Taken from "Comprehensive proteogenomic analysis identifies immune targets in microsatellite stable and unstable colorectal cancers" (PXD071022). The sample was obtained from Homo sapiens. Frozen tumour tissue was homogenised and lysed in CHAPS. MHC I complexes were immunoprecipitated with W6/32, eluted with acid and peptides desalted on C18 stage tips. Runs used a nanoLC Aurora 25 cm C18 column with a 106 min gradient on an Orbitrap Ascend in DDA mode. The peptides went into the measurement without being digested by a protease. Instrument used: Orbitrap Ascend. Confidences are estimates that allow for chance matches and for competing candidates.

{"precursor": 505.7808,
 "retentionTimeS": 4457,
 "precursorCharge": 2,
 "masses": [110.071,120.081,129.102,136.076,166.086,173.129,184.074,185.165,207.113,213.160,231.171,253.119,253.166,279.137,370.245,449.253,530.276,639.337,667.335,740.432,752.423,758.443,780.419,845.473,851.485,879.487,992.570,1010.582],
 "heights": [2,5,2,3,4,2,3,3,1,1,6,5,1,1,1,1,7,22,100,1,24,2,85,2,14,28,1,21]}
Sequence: KLQLSSTSF (likely, 80%) / other (long shot, 20%)
Interpreted peaks: immonium F (120.081) | y1 (166.086) | y2 (253.119) | b3 (370.245) | b7-H2O (740.432) | b7 (758.443) | b8 (845.473)